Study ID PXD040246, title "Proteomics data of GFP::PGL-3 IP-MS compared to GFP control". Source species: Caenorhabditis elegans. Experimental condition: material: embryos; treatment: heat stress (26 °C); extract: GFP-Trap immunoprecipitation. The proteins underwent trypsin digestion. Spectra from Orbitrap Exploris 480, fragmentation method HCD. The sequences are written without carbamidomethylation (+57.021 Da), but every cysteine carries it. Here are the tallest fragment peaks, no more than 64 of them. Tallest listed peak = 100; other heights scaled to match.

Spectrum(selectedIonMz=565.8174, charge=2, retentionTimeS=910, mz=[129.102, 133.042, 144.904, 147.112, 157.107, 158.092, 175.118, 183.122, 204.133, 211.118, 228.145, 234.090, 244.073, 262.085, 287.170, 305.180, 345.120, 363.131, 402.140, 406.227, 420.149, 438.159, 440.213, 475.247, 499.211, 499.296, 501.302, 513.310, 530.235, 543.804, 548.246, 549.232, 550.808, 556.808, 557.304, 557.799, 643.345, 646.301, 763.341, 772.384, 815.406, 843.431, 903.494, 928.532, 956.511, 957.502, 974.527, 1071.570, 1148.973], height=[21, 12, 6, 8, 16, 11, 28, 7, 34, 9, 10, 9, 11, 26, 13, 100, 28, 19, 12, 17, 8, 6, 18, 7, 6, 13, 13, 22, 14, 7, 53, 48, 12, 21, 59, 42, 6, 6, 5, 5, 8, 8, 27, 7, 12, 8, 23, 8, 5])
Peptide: RAPSVTSSGLR (confidence 0.90)
Modified residues: none; Mass error: -0.1 ppm; Share of listed intensity explained: 26%; Bonds covered: 4 of 10; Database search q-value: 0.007; From protein: PIP-1 (spn-4, G5EF02); Organism: Caenorhabditis elegans; Observed mass: 1129.620 Da
Labelled peaks: 157.107: y1-H2O | 158.092: y1-NH3 | 175.118: y1 | 211.118: b2-NH3 | 228.145: b2 | 556.808: parent-H2O^2 | 557.304: parent-NH3^2 | 843.431: b9 | 903.494: y9 | 956.511: b10 | 957.502: y10-NH3 | 974.527: y10